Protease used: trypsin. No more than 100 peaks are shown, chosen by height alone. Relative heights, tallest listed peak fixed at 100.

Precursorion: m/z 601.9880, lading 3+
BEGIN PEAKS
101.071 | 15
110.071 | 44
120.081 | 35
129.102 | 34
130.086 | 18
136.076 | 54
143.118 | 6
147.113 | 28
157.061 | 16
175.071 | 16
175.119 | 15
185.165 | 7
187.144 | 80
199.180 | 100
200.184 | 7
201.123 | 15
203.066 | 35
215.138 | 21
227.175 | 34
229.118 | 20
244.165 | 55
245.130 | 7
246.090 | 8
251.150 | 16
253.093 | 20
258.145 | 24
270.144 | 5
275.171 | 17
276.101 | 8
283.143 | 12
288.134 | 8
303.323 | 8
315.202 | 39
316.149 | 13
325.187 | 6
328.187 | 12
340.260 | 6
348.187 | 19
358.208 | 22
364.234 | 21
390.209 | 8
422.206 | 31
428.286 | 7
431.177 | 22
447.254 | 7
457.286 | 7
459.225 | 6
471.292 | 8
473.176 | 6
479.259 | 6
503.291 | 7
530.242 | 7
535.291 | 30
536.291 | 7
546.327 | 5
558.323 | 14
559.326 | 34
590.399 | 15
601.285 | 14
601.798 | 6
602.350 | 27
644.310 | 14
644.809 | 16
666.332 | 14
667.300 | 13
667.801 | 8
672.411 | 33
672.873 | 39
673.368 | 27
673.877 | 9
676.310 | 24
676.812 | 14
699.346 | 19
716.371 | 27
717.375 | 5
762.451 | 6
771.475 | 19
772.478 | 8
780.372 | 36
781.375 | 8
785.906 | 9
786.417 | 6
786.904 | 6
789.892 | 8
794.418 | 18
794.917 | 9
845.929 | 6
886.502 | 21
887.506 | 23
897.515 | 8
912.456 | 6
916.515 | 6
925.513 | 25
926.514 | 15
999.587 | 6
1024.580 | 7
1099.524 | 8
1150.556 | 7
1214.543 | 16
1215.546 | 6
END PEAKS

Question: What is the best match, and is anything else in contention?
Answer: IILIHN[+0.9840]GYVNMIM[+15.9949]QK - 0.99

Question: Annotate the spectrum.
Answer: 147.113 [y1] | 275.171 [y2] | 422.206 [y3] | 535.291 [y4] | 666.332 [y5] | 780.372 [y6] | 1099.524 [y9] | 1214.543 [y10] | 676.310 [y11++] | 845.929 [y14++] | 227.175 [b2] | 340.260 [b3] | 590.399 [b5] | 762.451 [b7] | 925.513 [b8] | 1024.580 [b9] | 129.102 [y1-H2O] | 130.086 [y1-NH3] | 258.145 [y2-NH3] | 358.208 [y3-CH4SO] | 471.292 [y4-CH4SO] | 716.371 [y6-CH4SO] | 1150.556 [y10-CH4SO] | 644.310 [y11-CH4SO++] | 199.180 [a2] | 897.515 [a8] | 364.234 [int LIH] | 473.176 [int HN[+0.9840]GY] | 479.259 [int LIHN[+0.9840]] | 101.071 [immonium Q] | 110.071 [immonium H] | 136.076 [immonium Y] | 200.184 [a2 13C] | 536.291 [y4 13C] | 644.809 [y11-CH4SO++ 13C] | 676.812 [y11++ 13C] | 717.375 [y6-CH4SO 13C] | 781.375 [y6 13C] | 926.514 [b8 13C] | 1215.546 [y10 13C]